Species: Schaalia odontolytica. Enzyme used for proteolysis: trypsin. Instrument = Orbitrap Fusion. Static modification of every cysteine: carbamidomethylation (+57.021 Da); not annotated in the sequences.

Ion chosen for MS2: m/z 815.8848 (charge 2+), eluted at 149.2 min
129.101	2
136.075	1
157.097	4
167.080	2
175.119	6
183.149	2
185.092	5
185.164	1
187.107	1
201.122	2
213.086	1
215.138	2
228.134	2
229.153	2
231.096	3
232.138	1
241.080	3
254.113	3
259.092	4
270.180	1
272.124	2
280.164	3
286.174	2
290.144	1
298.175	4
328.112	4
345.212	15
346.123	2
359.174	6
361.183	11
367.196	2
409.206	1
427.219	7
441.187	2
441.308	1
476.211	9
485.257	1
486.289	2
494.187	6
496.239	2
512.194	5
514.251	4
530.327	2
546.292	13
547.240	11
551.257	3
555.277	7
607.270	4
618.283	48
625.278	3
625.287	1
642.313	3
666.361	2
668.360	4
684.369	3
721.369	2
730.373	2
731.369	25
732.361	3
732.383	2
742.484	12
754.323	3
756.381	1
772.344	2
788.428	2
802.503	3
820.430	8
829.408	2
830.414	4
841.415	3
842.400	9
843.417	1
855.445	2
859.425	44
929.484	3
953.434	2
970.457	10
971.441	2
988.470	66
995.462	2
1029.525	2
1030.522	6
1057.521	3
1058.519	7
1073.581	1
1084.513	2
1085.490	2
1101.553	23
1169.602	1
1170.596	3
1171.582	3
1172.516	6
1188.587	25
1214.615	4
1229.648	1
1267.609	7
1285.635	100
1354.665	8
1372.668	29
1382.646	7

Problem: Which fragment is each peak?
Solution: 157.10 = SP-CO internal, 167.08 = SP-H2O internal, 175.12 = y1, 185.09 = SP internal, 201.12 = SL internal, 231.10 = a2, 241.08 = b2-H2O, 254.11 = SPS-H2O internal, 259.09 = b2, 272.12 = SPS internal, 280.16 = PSL-H2O internal, 290.14 = y2, 298.18 = PSL internal, 328.11 = b3-H2O, 346.12 = b3, 361.18 = y3, 427.22 = PSLE internal, 476.21 = y4, 512.19 = b5-H2O, 555.28 = PSLEQ internal, 618.28 = y6, 625.29 = b6-H2O, 668.36 = PSLEQI internal, 731.37 = y7, 754.32 = b7-H2O, 772.34 = b7, 841.42 = y8-H2O, 842.40 = y8-NH3, 859.43 = y8, 970.46 = y9-H2O, 971.44 = y9-NH3, 988.47 = y9, 995.46 = b9-H2O, 1084.51 = b10, 1101.55 = y10, 1188.59 = y11, 1285.64 = y12, 1354.67 = y13-H2O, 1372.67 = y13

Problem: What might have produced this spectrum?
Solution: EESPSLEQIAADADR
ID confidence: almost certain
Other candidates: none found

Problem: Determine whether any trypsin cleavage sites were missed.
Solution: None were missed.

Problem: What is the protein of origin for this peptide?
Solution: 6-phosphofructokinase (FOC40_03490, A0A857A5N0), residues 587 to 601; the same sequence is also encoded elsewhere (other genes: 3).

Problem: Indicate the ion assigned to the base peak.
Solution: What appears at m/z 1285.635 is y12, namely the last 12 residues (PSLEQIAADADR), charge 1+.